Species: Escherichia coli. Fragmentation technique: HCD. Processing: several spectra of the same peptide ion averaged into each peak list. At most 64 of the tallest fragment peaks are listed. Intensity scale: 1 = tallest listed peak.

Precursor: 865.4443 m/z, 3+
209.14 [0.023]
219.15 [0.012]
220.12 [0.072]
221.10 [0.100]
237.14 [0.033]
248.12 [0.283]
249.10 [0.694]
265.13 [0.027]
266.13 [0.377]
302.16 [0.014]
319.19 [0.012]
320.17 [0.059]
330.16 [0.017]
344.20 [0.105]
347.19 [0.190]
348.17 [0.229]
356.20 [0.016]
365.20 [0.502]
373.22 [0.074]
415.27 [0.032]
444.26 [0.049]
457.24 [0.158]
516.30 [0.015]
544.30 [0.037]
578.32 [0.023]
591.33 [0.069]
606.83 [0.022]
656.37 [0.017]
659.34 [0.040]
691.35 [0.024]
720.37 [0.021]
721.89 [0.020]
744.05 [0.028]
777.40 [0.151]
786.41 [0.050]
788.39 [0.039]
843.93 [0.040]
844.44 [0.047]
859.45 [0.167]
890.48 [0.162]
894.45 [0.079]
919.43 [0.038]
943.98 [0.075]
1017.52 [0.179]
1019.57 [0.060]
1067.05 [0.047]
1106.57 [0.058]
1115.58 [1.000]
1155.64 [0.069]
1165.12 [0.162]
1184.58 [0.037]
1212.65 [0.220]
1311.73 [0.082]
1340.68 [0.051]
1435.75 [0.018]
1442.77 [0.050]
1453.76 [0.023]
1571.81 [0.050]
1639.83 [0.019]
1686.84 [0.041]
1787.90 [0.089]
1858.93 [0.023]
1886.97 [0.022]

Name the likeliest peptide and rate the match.
QHVPVFVTDEMVGHKLGEFAPTR, 99%

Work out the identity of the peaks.
373.22 = y3; 444.26 = y4; 591.33 = y5; 720.37 = y6; 777.40 = y7; 890.48 = y8; 1155.64 = y10; 578.32 = y10++; 1212.65 = y11; 606.83 = y11++; 1311.73 = y12; 656.37 = y12++; 1442.77 = y13; 721.89 = y13++; 1571.81 = y14; 786.41 = y14++; 1686.84 = y15; 843.93 = y15++; 1787.90 = y16; 894.45 = y16++; 1886.97 = y17; 943.98 = y17++; 1017.52 = y18++; 1067.05 = y19++; 1115.58 = y20++; 744.05 = y20+++; 1165.12 = y21++; 266.13 = b2; 365.20 = b3; 356.20 = y3-NH3; 1106.57 = y20-H2O++; 248.12 = b2-H2O; 249.10 = b2-NH3; 347.19 = b3-H2O; 348.17 = b3-NH3; 859.45 = parent-H2O+++; 209.14 = internal HV-CO; 237.14 = internal HV; 344.20 = internal PVF; 659.34 = internal PVFVTD; 844.44 = y15++ isotope